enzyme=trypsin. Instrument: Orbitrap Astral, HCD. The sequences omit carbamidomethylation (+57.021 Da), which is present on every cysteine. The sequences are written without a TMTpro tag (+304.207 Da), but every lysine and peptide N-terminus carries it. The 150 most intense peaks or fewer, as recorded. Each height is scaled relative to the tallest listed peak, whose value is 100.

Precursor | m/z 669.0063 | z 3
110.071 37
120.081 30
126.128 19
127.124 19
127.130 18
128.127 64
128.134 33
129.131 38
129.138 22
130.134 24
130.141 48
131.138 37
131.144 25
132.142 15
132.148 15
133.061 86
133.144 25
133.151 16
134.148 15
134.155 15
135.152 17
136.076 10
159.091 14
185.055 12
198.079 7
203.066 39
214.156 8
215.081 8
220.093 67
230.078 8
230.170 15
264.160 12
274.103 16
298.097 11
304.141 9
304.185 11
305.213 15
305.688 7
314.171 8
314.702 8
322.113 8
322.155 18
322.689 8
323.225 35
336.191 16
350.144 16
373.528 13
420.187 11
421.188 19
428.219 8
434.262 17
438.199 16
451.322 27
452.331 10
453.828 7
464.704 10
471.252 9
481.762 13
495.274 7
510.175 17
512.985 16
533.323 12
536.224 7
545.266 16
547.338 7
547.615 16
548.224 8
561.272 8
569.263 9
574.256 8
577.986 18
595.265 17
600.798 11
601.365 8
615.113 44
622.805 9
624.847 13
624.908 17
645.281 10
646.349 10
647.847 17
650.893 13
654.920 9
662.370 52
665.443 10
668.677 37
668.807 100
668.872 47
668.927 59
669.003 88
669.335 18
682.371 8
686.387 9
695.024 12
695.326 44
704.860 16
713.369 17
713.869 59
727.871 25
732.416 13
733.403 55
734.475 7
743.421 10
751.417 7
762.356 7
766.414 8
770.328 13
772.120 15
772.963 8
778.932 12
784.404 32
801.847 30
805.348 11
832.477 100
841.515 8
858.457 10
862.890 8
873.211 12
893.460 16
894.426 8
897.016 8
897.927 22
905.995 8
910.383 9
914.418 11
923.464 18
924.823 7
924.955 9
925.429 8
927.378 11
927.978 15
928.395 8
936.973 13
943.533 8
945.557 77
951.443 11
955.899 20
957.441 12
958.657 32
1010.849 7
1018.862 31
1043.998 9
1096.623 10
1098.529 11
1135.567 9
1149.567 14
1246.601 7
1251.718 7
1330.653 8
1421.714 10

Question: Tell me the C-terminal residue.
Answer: That is asparagine (N).

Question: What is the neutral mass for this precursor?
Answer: The expression (m/z − 1.00728) × 3 evaluates to 2003.997 Da.

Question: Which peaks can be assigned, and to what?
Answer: [(220.093, "y2 +SN"), (438.199, "y4 +FA"), (434.262, "b1 +E"), (533.323, "b2 +V"), (662.370, "b3 +E"), (733.403, "b4 +A"), (832.477, "b5 +V"), (945.557, "b6 +I"), (647.847, "b9++ +PDH"), (727.871, "b10++ +C"), (784.404, "b11++ +I"), (893.460, "b13++ +FA"), (936.973, "b14++ +S"), (203.066, "y2-NH3"), (274.103, "y3-NH3"), (420.187, "y4-H2O"), (927.978, "b14-H2O++"), (669.003, "precursor+++"), (350.144, "int. PDH"), (421.188, "int. CIF"), (510.175, "int. PDHC"), (770.328, "int. PDHCIF"), (110.071, "imm H"), (120.081, "imm F"), (305.213, "whole tag"), (126.128, "reporter"), (127.124, "reporter"), (127.130, "reporter"), (128.127, "reporter"), (128.134, "reporter"), (129.131, "reporter"), (129.138, "reporter"), (130.134, "reporter"), (130.141, "reporter"), (131.138, "reporter"), (131.144, "reporter"), (132.142, "reporter"), (132.148, "reporter"), (133.144, "reporter"), (133.151, "reporter"), (134.148, "reporter"), (134.155, "reporter"), (135.152, "reporter"), (669.335, "precursor+++ isotope")]

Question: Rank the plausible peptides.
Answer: EVEAVIPDHCIFASN
Confidence in the match: confident

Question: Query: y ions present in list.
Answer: y2 and y4.

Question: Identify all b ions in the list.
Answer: b1, b2, b3, b4, b5, b6, b9, b10, b11, b13 and b14.

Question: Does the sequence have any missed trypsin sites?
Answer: Missed cleavages: none.

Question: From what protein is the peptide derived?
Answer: Trifunctional enzyme subunit alpha, mitochondrial (HADHA, P40939), residues 461 to 475.